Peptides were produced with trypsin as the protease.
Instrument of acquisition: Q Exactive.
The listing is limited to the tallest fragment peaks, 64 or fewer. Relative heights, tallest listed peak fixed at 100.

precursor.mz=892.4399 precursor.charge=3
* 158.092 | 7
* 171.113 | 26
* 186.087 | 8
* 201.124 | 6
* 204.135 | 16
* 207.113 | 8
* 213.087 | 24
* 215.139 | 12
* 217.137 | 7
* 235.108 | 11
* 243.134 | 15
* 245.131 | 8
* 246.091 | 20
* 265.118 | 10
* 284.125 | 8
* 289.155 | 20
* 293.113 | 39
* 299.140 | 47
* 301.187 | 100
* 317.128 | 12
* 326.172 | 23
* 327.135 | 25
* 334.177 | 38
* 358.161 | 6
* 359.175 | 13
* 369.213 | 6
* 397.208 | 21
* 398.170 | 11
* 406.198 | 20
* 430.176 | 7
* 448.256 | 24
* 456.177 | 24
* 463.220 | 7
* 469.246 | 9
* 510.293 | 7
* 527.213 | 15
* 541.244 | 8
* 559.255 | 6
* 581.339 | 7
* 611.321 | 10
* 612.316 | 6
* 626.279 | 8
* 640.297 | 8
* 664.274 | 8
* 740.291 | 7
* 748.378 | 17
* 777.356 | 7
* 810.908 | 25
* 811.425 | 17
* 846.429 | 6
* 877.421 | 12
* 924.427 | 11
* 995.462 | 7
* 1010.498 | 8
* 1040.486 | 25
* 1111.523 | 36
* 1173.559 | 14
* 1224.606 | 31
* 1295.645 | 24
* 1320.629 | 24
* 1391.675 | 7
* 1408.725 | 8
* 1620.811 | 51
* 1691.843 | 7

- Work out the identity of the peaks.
  158.09 (NA-CO internal), 171.11 (b2), 186.09 (NA internal), 204.14 (y2), 207.11 (AY-CO internal), 213.09 (PD internal), 215.14 (EL-CO internal), 217.14 (LM-CO internal), 235.11 (AY internal), 243.13 (EL internal), 245.13 (LM internal), 246.09 (MN internal), 265.12 (YE-CO internal), 284.13 (APD internal), 293.11 (YE internal), 299.14 (YY-CO internal), 301.19 (y3), 317.13 (MNA internal), 326.17 (PDL internal), 327.14 (YY internal), 334.18 (b3), 359.18 (LMN internal), 397.21 (APDL internal), 398.17 (AYY internal), 406.20 (YEL internal), 430.18 (YEH internal), 448.26 (y4), 456.18 (YYE internal), 510.29 (PDLAL internal), 527.21 (AYYE internal), 611.32 (y5), 626.28 (b5), 748.38 (y6), 810.91 (y14++), 846.43 (y15++), 877.42 (y7), 1040.49 (y8), 1111.52 (y9), 1224.61 (y10), 1295.65 (y11), 1408.73 (y12), 1620.81 (y14), 1691.84 (y15)

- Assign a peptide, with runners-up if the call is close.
  - VAYYELMNAPDLALAYEHYFPGK - 0.99

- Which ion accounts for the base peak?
  Peak m/z 301.187 -> y3: the last 3 residues (PGK), charge 1+.